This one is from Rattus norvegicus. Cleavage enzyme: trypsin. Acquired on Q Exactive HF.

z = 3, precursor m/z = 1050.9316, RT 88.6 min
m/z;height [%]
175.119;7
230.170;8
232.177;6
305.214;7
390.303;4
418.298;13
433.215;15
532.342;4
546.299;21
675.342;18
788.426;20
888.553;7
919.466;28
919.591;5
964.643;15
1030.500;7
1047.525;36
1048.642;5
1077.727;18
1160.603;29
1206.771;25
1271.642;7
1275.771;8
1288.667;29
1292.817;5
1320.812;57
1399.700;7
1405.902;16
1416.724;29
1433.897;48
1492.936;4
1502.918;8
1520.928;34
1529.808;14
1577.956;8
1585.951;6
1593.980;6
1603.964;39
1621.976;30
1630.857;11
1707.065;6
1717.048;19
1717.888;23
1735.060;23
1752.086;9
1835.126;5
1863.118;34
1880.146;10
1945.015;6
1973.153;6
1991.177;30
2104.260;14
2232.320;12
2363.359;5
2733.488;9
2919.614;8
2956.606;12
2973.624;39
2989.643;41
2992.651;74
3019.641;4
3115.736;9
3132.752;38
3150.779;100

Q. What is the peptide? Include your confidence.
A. (tmtpro)-INK(tmtpro)IENISTLQQLQMLELGSNR
Confidence: confident, 99%

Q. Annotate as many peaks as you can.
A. [(3150.779, "precursor"), (1320.812, "b6"), (1433.897, "b7"), (1603.964, "b9-H2O"), (1047.525, "y9"), (1520.928, "b8"), (1863.118, "b11"), (1991.177, "b12"), (1621.976, "b9"), (1288.667, "y11"), (1160.603, "y10"), (1416.724, "y12"), (919.466, "y8"), (1206.771, "b5"), (1735.060, "b10"), (1717.888, "y15"), (546.299, "y5"), (788.426, "y7"), (1717.048, "b10-H2O"), (675.342, "y6"), (1077.727, "b4"), (1405.902, "a7"), (433.215, "y4"), (964.643, "b3"), (2104.260, "b13"), (1529.808, "y13"), (418.298, "b1"), (2232.320, "b14"), (1630.857, "y14"), (2733.488, "y21"), (1502.918, "b8-H2O"), (1399.700, "y12-NH3"), (1030.500, "y9-NH3"), (305.214, "cleaved tag"), (1271.642, "y11-NH3"), (175.119, "y1"), (1707.065, "a10"), (1973.153, "b12-H2O"), (1945.015, "y17"), (1593.980, "a9"), (2363.359, "b15"), (1835.126, "a11"), (1292.817, "a6"), (390.303, "a1"), (532.342, "b2"), (1492.936, "a8")]

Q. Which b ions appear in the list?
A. b1, b2, b3, b4, b5, b6, b7, b8, b9, b10, b11, b12, b13, b14 and b15.

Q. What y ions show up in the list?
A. y1, y4, y5, y6, y7, y8, y9, y10, y11, y12, y13, y14, y15, y17 and y21.

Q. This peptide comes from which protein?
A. Protein phosphatase 1 regulatory subunit 7 (Ppp1r7, Q5HZV9), residues 176 to 197; number of other genes with the same peptide: 1.

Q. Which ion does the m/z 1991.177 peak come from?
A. The signal at m/z 1991.177 corresponds to b12, namely the first 12 residues (INKIENISTLQQ), charge 1+.